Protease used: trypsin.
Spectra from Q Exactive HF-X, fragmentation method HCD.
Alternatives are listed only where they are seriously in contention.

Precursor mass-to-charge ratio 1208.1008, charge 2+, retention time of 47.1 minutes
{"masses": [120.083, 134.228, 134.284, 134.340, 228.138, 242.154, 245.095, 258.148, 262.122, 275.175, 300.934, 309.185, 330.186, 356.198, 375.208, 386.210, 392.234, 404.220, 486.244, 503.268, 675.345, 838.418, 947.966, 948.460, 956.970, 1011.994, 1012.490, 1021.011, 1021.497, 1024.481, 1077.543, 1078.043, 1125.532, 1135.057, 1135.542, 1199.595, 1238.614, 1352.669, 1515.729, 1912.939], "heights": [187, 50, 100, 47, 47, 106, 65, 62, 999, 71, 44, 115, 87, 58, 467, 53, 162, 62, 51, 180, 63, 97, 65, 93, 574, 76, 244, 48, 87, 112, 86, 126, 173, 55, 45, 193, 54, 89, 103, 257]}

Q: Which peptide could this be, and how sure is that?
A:
1. FNIQPSGGVYNITGEYRDEQK (prob. 99%)

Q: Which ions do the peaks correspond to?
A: b2 262.122 | y17++ 956.970 | b3 375.208 | y17 1912.939 | y18-NH3++ 1012.490 | p-NH3++ 1199.595 | immonium F 120.083 | b4 503.268 | y9 1125.532 | y19++ isotope 1078.043 | y8 1024.481 | int. IQ 242.154 | y12 1515.729 | y6 838.418 | y17-NH3++ 948.460 | y11 1352.669 | y19++ 1077.543 | y18-H2O++ 1011.994 | y2 275.175 | y17-H2O++ 947.966 | b2-NH3 245.095 | y5 675.345 | y3 404.220 | y2-NH3 258.148 | int. NIQ 356.198 | b20++ 1135.057 | y10 1238.614 | y3-H2O 386.210 | b4-NH3 486.244 | int. NI 228.138

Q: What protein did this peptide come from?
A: ATP-dependent zinc metalloprotease FtsH (ftsH, A0A4R9CGJ7, Carnobacterium divergens), residues 56 to 76.

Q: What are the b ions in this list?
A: b2, b3, b4 and b20.

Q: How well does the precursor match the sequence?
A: The theoretical value, m/z 1208.0824, yields a relative error of +15.2 ppm.